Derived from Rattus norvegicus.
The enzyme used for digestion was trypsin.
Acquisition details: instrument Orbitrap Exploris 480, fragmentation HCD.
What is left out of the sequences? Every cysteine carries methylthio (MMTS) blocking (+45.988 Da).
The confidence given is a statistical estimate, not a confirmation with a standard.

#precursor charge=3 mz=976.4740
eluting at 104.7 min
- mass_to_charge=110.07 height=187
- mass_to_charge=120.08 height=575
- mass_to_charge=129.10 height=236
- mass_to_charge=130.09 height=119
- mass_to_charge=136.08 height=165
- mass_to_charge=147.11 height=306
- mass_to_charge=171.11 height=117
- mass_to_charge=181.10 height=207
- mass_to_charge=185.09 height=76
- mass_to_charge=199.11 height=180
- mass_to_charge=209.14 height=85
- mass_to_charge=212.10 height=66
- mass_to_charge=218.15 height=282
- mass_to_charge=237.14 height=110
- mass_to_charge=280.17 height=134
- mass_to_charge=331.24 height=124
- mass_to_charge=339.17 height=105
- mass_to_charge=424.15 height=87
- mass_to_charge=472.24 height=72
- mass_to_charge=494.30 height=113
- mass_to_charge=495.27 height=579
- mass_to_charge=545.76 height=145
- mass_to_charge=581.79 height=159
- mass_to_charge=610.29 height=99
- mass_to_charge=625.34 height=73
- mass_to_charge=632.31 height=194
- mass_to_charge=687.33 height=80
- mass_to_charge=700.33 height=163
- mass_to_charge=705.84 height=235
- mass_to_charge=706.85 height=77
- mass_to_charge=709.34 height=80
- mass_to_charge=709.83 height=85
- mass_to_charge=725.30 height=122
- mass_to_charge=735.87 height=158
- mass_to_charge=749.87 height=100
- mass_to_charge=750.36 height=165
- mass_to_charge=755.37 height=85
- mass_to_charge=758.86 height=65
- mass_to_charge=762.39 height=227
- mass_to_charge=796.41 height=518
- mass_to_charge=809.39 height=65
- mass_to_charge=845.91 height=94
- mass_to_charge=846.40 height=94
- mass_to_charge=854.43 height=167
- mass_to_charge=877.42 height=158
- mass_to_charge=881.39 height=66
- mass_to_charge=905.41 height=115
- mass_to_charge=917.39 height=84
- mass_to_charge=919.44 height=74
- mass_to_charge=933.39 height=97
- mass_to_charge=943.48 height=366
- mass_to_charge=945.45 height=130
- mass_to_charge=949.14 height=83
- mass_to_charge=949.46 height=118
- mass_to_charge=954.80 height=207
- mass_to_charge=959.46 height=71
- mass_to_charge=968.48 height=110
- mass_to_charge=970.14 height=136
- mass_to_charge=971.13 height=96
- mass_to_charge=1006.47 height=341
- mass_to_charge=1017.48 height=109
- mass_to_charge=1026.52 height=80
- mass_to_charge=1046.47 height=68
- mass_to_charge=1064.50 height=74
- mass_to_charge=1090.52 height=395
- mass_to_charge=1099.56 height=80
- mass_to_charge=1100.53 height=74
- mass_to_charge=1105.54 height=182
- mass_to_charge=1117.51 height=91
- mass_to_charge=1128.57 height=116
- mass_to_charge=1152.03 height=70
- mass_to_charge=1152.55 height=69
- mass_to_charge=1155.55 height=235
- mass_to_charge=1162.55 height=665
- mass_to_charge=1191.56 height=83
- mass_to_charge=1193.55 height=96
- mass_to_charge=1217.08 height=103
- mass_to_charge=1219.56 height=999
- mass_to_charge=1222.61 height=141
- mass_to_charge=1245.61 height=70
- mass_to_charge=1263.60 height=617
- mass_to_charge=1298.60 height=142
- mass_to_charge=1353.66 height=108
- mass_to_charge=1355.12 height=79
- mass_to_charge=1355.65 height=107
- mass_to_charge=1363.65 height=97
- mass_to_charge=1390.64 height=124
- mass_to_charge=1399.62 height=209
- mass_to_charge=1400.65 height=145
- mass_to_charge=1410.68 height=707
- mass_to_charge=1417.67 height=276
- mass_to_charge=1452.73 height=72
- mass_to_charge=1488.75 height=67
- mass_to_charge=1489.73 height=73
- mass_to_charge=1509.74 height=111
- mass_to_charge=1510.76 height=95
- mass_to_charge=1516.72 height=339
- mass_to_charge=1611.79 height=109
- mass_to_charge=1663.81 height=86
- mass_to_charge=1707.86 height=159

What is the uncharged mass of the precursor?
Evaluating 3 × (m/z − 1.00728) gives 2926.400 Da.

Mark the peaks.
147.11 -> y1; 218.15 -> y2; 331.24 -> y3; 494.30 -> y4; 625.34 -> y5; 762.39 -> y6; 877.42 -> y7; 1006.47 -> y8; 1105.54 -> y9; 1162.55 -> y10; 581.79 -> y10²⁺; 1263.60 -> y11; 632.31 -> y11²⁺; 1410.68 -> y12; 705.84 -> y12²⁺; 1509.74 -> y13; 755.37 -> y13²⁺; 1707.86 -> y15; 854.43 -> y15²⁺; 1355.65 -> b23²⁺; 129.10 -> y1-H2O; 130.09 -> y1-NH3; 1245.61 -> y11-H2O; 845.91 -> y15-NH3²⁺; 339.17 -> b3-NH3; 495.27 -> b4-NH3; 796.41 -> b7-NH3; 943.48 -> b8-NH3; 472.24 -> b8-NH3²⁺; 1017.48 -> b18-NH3²⁺; 171.11 -> PT-CO internal; 181.10 -> PT-H2O internal; 199.11 -> PT internal; 110.07 -> Imm-H; 120.08 -> Imm-F; 136.08 -> Imm-Y

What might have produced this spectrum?
QVQRPGFFMEPTVFTGVEDHMYLAK
Confidence: 90%
Other candidates: n/a

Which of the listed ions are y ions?
y1, y2, y3, y4, y5, y6, y7, y8, y9, y10, y11, y12, y13 and y15.

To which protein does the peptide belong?
10-formyltetrahydrofolate dehydrogenase (Aldh1l2, A0A8I5ZRH3), residues 799 to 823.